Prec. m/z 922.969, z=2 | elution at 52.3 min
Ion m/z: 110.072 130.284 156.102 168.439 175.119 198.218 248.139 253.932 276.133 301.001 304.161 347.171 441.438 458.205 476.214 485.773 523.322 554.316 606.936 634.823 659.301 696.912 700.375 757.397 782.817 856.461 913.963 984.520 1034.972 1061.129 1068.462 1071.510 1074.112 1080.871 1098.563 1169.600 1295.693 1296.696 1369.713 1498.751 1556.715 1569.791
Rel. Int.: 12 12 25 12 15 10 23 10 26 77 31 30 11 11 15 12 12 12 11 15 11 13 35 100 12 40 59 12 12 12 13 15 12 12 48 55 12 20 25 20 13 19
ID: QFAEK[+72.0211]ANQVGPWIER (prob. 0.90)
Modifications: lactylation on K5
Monoisotopic mass: 1843.9217 Da
Share of listed intensity explained: 62%
Bonds covered: 11 of 14
Order not fixed by the main ion series: Q1-F2, P11-I13
Fragment matches: y1 175.12 | a2 248.14 | b2 276.13 | y2 304.16 | b3 347.17 | b4-H2O 458.21 | b4 476.21 | b5-NH3 659.30 | y5 700.38 | y6 757.40 | y7 856.46 | precursor-H2O++ 913.96 | y8 984.52 | b9-NH3 1071.51 | y9 1098.56 | y10 1169.60 | y11 1369.71 | y12 1498.75 | y13 1569.79

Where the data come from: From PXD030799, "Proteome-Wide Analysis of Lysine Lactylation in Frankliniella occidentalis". This sample is of Frankliniella sp. BIOUG14947-G11 origin. Survey of lysine lactylation across the proteome of the western flower thrips, a vector of plant viruses. Whole thrips proteins were digested and lactylated peptides were enriched with an anti-lactyllysine antibody; there are no experimental groups. Whole thrips ground in liquid nitrogen, urea lysis, TCA precipitation, trypsin digestion, anti-L-lactyllysine antibody immunoaffinity enrichment; nanoLC reversed-phase C18, 60 min gradient, Orbitrap data-dependent MS/MS (HCD). Sample conditions: material: whole insect; extract: anti-lactyllysine immunoaffinity enrichment. The peptides come from proteins digested with trypsin. Instrument: Q Exactive HF, HCD.